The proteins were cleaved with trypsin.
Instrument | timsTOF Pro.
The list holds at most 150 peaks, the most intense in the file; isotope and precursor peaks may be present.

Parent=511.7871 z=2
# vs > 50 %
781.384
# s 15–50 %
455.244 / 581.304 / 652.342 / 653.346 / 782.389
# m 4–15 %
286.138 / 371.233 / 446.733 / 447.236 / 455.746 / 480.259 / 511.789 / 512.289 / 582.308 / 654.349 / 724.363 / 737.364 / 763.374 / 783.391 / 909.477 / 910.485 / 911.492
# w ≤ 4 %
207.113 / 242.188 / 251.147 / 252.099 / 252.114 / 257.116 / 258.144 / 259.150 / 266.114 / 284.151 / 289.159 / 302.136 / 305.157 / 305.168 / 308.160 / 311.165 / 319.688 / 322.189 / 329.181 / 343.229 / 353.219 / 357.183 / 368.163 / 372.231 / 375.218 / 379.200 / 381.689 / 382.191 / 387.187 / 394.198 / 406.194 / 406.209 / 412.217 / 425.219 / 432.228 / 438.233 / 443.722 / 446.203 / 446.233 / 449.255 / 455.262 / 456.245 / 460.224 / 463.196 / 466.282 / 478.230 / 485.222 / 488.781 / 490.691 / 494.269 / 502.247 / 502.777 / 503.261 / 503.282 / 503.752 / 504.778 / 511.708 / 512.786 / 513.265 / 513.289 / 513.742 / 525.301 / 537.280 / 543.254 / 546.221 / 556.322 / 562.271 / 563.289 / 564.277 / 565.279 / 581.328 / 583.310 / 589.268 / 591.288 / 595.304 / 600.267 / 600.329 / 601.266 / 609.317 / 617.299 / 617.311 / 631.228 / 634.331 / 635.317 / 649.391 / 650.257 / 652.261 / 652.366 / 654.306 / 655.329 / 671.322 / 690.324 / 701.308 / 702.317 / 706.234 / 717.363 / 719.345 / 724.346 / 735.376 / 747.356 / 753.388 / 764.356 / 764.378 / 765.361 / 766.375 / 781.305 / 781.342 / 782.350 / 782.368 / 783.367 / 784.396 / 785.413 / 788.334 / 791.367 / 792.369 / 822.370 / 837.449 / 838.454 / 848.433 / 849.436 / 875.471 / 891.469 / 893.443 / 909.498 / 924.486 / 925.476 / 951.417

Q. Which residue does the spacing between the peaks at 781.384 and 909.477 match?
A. The observed gap, 128.093, agrees with the residue mass of lysine (K), 128.095.

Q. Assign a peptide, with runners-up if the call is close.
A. IKEATGTFR
Confidence in the match: 99%
Lower-ranked matches: none close

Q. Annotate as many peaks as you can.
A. 242.188 b2, 258.144 internal KE, 302.136 internal EAT, 305.157 y2-NH3, 322.189 y2, 329.181 internal KEA, 343.229 a3, 353.219 b3-H2O, 371.233 b3, 406.209 y3-NH3, 446.233 y8-H2O++, 446.733 y8-NH3++, 447.236 y8-NH3++ 13C, 455.244 y8++, 455.746 y8++ 13C, 456.245 y8++ 13C2, 480.259 y4, 502.777 p-H2O++, 503.282 p-H2O++ 13C, 511.789 p++, 512.289 p++ 13C, 512.786 p++ 13C2, 513.289 p++ 13C3, 525.301 b5-H2O, 563.289 y5-H2O, 564.277 y5-NH3, 565.279 y5-NH3 13C, 581.304 y5, 582.308 y5 13C, 583.310 y5 13C2, 600.329 b6, 634.331 y6-H2O, 635.317 y6-NH3, 652.342 y6, 653.346 y6 13C, 654.349 y6 13C2, 763.374 y7-H2O, 764.356 y7-NH3, 764.378 y7-H2O 13C, 781.384 y7, 782.389 y7 13C, 783.391 y7 13C2, 784.396 y7 13C3, 891.469 y8-H2O, 909.477 y8, 910.485 y8 13C, 911.492 y8 13C2

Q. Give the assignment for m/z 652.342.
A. m/z 652.342: y6, the last 6 residues (ATGTFR), charge 1+.

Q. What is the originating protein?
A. Nucleoside diphosphate kinase-like domain-containing protein (XAT740_LOCUS13641, A0A814HGV0, Adineta ricciae), residues 418 to 426; the same sequence is also encoded elsewhere (other genes: 2).

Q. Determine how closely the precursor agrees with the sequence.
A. Calculation gives m/z 511.7851, hence an error of +3.9 ppm.